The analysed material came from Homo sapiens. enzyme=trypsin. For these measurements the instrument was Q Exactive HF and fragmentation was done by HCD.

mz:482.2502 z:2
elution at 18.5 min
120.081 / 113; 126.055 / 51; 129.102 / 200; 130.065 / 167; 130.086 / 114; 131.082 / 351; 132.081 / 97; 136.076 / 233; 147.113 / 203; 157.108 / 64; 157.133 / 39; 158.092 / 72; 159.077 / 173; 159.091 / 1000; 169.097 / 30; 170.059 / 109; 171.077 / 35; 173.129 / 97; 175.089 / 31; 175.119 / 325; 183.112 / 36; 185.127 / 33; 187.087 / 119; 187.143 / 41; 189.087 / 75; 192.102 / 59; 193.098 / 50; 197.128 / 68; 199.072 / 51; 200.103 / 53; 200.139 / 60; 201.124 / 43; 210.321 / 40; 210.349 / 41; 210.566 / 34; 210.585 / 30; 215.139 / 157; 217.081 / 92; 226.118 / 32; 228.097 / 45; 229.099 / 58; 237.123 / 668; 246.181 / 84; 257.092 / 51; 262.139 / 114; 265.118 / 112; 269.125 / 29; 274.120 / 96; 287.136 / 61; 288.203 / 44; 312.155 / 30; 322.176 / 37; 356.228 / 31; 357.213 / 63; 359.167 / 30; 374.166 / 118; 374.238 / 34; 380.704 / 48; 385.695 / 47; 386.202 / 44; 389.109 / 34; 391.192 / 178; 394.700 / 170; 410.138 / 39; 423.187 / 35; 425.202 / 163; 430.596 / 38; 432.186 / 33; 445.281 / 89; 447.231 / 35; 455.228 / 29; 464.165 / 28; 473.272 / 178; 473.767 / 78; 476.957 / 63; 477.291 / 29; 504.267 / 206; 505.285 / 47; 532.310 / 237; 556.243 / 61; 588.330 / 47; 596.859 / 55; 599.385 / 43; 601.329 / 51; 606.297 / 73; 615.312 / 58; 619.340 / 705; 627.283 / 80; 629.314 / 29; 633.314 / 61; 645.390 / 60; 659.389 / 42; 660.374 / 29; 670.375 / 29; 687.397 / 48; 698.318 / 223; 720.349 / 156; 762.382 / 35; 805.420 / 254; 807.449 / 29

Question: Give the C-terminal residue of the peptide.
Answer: K, lysine.

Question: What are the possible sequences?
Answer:
* SAWSSAQVK [firm, 99%]

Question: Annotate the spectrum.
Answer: 129.10 y1-H2O; 130.09 y1-NH3; 131.08 a2; 147.11 y1; 159.08 b2; 159.09 immonium W; 246.18 y2; 269.13 int. SAQ-H2O; 287.14 int. SAQ; 356.23 y3-H2O; 357.21 y3-NH3; 374.17 int. SSAQ; 374.24 y3; 386.20 int. SAQV; 394.70 y7-NH3^2; 432.19 b4; 445.28 y4; 532.31 y5; 601.33 y6-H2O; 619.34 y6; 805.42 y7

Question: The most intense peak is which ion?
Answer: The signal at m/z 159.091 is annotated immonium W: the immonium ion of tryptophan.

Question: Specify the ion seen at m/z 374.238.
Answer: At m/z 374.238: y3, corresponding to the last 3 residues (QVK), charge 1+.

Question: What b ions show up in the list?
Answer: b2 and b4.